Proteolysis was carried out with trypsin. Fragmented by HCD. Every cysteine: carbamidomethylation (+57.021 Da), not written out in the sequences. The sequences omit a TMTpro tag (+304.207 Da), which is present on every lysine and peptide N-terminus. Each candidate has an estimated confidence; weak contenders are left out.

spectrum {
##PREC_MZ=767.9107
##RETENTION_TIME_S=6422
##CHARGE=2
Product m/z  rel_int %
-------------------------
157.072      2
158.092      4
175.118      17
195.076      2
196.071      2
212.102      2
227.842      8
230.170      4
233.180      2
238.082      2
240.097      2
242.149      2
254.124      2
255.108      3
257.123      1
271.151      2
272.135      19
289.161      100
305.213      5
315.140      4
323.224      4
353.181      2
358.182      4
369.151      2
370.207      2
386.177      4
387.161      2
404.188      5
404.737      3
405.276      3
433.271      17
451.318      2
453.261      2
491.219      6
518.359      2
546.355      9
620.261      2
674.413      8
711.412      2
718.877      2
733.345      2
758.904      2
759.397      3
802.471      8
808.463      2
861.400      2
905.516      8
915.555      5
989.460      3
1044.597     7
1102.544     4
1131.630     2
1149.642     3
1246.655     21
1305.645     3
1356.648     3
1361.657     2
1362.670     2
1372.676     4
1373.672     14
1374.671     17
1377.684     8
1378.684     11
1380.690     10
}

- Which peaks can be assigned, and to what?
  175.118: y_1 +R | 289.161: y_2 +N | 404.188: y_3 +N[+0.9840] | 491.219: y_4 +S | 620.261: y_5 +E | 733.345: y_6 +L | 861.400: y_7 +Q | 989.460: y_8 +Q | 1102.544: y_9 +I | 433.271: b_1 +Q | 546.355: b_2 +I | 674.413: b_3 +Q | 802.471: b_4 +Q | 915.555: b_5 +L | 1044.597: b_6 +E | 1131.630: b_7 +S | 1246.655: b_8 +N[+0.9840] | 158.092: y_1-NH3 | 271.151: y_2-H2O | 272.135: y_2-NH3 | 386.177: y_3-H2O | 387.161: y_3-NH3 | 405.276: a_1 | 518.359: a_2 | 758.904: prec-H2O^2+ | 759.397: prec-NH3^2+ | 242.149: internal IQ | 257.123: internal QQ | 370.207: internal IQQ | 305.213: tag ion

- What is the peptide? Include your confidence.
  #1 QIQQLESN[+0.9840]NR, firm